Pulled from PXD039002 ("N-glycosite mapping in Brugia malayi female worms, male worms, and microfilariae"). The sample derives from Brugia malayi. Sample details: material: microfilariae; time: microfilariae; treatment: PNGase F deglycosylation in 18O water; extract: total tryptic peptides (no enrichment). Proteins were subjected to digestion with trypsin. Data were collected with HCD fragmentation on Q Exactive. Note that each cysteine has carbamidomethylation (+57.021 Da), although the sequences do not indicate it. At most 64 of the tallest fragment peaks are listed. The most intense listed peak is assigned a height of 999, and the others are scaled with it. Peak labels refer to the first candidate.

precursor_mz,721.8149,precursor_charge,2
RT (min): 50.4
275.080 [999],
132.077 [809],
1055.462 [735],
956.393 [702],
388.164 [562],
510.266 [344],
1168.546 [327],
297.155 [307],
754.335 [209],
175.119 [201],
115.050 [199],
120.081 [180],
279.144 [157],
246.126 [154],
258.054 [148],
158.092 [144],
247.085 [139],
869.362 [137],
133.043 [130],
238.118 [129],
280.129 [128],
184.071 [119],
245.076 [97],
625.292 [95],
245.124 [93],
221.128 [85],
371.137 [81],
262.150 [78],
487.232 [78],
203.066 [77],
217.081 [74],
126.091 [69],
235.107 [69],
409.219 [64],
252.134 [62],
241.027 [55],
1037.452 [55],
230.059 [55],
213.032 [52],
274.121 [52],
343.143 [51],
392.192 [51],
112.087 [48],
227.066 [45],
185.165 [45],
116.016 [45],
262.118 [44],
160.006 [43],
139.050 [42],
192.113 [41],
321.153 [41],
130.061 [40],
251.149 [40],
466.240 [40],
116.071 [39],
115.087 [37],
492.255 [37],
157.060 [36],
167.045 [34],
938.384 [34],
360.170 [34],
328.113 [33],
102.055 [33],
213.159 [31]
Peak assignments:
* 175.119 = y1
* 262.150 = y2
* 409.219 = y3
* 510.266 = y4
* 625.292 = y5
* 754.335 = y6
* 869.362 = y7
* 956.393 = y8
* 1055.462 = y9
* 1168.546 = y10
* 275.080 = b2
* 388.164 = b3
* 487.232 = b4
* 158.092 = y1-NH3
* 245.124 = y2-NH3
* 392.192 = y3-NH3
* 492.255 = y4-H2O
* 938.384 = y8-H2O
* 1037.452 = y9-H2O
* 258.054 = b2-NH3
* 371.137 = b3-NH3
* 247.085 = a2
* 360.170 = a3
* 185.165 = internal IV-CO
* 203.066 = internal SD
* 213.159 = internal IV
* 217.081 = internal DT
* 227.066 = internal DE-H2O
* 235.107 = internal FS
* 245.076 = internal DE
* 246.126 = internal CI-CO
* 274.121 = internal CI
* 102.055 = imm(E)
* 112.087 = imm(R-NH3)
* 120.081 = imm(F)
* 133.043 = imm(C(cam))
Possible peptides:
- NCIVSDEDTFSR (confident, 99%)
PTMs: only the fixed ones
Precursor mass error: +0.6 ppm
Intensity explained: 69%
Bonds covered: 10 of 11
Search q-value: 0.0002
Precursor neutral mass: 1441.615 Da
Residues whose order the peaks leave open: N1-C2